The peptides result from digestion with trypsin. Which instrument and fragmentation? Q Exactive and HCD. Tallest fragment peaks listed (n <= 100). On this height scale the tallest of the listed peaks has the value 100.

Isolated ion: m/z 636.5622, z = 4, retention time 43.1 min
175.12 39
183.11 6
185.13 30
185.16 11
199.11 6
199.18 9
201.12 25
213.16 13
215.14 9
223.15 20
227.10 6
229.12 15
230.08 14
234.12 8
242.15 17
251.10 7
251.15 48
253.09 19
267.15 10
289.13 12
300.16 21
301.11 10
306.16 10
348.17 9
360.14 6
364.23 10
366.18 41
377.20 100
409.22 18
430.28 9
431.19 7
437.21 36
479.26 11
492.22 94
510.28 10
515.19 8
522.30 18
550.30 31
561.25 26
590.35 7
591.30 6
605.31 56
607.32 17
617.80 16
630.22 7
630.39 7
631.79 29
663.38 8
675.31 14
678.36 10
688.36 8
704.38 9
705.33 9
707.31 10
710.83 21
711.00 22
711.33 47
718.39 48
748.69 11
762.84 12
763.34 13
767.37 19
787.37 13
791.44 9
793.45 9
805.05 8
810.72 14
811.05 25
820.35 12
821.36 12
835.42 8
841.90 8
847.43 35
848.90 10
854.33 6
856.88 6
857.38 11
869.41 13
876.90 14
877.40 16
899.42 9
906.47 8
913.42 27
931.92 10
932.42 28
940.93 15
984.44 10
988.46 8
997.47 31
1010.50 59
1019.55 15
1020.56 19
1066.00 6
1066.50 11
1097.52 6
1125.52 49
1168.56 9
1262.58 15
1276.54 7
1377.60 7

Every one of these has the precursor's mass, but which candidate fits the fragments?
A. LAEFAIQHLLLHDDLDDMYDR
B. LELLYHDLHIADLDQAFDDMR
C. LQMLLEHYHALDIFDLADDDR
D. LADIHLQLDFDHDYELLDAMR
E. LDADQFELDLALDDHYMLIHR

Candidate D: LADIHLQLDFDHDYELLDAMR.

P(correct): 0.99
Fragment assignments: {"y3": 377.20, "y4": 492.22, "y8": 1010.50, "y5": 605.31, "y9": 1125.52, "y6": 718.39, "int(IH)": 251.15, "y17^3 13C": 711.33, "int(DIH)": 366.18, "y1": 175.12, "int(ADIH)": 437.21, "y7": 847.43, "y16^2": 997.47, "b5": 550.30, "b2": 185.13, "y10^2": 631.79, "y15-NH3^2": 932.42, "b15^2": 913.42, "int(DI-CO)": 201.12, "y20^3 13C": 811.05, "y17^3": 711.00, "b3": 300.16, "int(IH-CO)": 223.15, "b13^2": 767.37, "int(DH)": 253.09, "b9 13C": 1020.56, "a5": 522.30, "int(LQ)": 242.15, "y14^2 13C": 877.40, "y10": 1262.58, "int(DI)": 229.12, "y15^2": 940.93, "b9": 1019.55, "y14^2": 876.90, "y20^3": 810.72, "y12^2 13C": 763.34, "y12^2": 762.84, "y13^2": 820.35, "y2-NH3": 289.13, "y17^2 13C": 1066.50, "y18^3": 748.69, "int(DIHL)": 479.26, "y2": 306.16, "int(IHL)": 364.23, "b14^2": 848.90, "b9^2": 510.28, "y15-H2O^2": 931.92, "b7": 791.44, "b6": 663.38, "int(DFDH)": 515.19, "y16-H2O^2": 988.46, "y11": 1377.60, "y17^2": 1066.00}